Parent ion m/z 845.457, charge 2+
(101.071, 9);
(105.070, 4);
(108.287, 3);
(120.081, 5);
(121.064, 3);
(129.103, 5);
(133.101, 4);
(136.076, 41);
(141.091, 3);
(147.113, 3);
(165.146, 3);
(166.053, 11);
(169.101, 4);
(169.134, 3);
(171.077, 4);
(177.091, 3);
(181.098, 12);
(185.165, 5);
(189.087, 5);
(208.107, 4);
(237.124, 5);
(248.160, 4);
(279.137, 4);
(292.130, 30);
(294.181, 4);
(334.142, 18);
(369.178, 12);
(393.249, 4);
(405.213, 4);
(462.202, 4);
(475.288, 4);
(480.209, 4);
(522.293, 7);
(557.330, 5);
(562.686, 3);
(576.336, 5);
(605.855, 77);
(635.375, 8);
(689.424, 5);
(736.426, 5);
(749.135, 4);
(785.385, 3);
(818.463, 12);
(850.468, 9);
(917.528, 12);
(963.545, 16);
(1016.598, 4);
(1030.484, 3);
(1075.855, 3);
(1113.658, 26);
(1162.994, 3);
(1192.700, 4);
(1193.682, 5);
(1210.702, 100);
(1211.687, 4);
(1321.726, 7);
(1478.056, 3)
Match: STYQPPVVEITNITK
Match confidence: high, 99%
Formula: C76H124N18O25
Calculated mass: 1688.8985 Da
Cleavages seen: 11 of 14
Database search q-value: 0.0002
Protein: Maintenance of telomere capping protein 3, mitochondrial (MTC3, P53077)
Protein's organism: Saccharomyces cerevisiae
Peptide ends: one end was not made by the enzyme
Peak identities: 1210.702 is y11, 605.855 is y11^2, 136.076 is immonium Y, 292.130 is int(YQ), 1113.658 is y10, 334.142 is b3-H2O, 818.463 is y7, 917.528 is y8, 101.071 is immonium Q, 635.375 is int(PPVVEI), 522.293 is int(PPVVE), 1321.726 is y12-NH3, 576.336 is y5, 189.087 is b2, 129.103 is y1-H2O, 1193.682 is y11-NH3, 557.330 is y10^2, 689.424 is y6, 393.249 is int(PPVV), 480.209 is b4, 1016.598 is y9, 248.160 is y2, 294.181 is int(PPV), 1192.700 is y11-H2O, 475.288 is y4, 462.202 is b4-H2O, 171.077 is b2-H2O, 147.113 is y1

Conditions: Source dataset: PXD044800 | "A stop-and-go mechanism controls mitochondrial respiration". The sample analysed here came from Saccharomyces cerevisiae. Recorded for this sample: material: mitochondria. The sample was digested using trypsin. MS instrument: Orbitrap Exploris 480.